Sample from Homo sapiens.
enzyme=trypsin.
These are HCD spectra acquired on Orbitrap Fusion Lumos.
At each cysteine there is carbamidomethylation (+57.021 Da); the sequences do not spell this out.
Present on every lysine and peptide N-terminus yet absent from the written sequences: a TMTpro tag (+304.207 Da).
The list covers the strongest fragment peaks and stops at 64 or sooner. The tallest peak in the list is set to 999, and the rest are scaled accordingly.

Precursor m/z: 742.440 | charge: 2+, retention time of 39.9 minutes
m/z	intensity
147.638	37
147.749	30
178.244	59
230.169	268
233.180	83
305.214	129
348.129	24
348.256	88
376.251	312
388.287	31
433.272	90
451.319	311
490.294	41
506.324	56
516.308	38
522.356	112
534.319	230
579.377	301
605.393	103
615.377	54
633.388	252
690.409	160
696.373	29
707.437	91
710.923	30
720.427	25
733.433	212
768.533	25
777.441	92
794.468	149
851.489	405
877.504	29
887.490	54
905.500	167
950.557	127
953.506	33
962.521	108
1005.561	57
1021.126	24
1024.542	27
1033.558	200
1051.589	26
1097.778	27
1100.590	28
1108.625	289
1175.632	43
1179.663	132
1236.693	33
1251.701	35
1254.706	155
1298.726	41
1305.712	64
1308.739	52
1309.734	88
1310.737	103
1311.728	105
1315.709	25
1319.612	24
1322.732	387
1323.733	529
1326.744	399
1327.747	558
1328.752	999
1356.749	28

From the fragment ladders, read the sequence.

The precursor at m/z 742.440 with charge 2+ has a neutral mass of 1482.865 Da.

For the y series, read from the C-terminus and start from water plus a proton (19.018):
y1 451.319: +432.301 = K(+304.21)
y2 522.356: +71.037 = A
y3 579.377: +57.021 = G
y4 707.437: +128.060 = Q
y5 794.468: +87.031 = S
y6 851.489: +57.021 = G
y7 950.557: +99.068 = V
y9 1108.625: +158.068 = a gap that fits A + S, or G + T (order open)
Gap from the last y ion to MH+: 375.25 = A with the terminal +304.21

In the b series, reading runs from the N-terminus and begins at a proton (1.007):
b1 376.251: +375.244 = A with the terminal +304.21
b2 433.272: +57.021 = G
b3 534.319: +101.047 = T
b4 633.388: +99.069 = V
b5 690.409: +57.021 = G
b6 777.441: +87.032 = S
b7 905.500: +128.059 = Q
b8 962.521: +57.021 = G
b9 1033.558: +71.037 = A
From the last b ion up to MH+ less water: 432.30 = K(+304.21)

We match the spectrum to AGTVGSQGAK, calculated mass 1482.865 Da.

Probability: 99%
What each peak is:
y1 451.32
y2 522.36
y3 579.38
y4 707.44
y5 794.47
y6 851.49
y7 950.56
y9 1108.63
b1 376.25
b2 433.27
b3 534.32
b4 633.39
b5 690.41
b6 777.44
b7 905.50
b8 962.52
b9 1033.56
b3-18 516.31
b4-18 615.38
b7-18 887.49
a1 348.26
a3 506.32
a4 605.39
a7 877.50
a9 1005.56
p-18^2 733.43
intact tag 305.21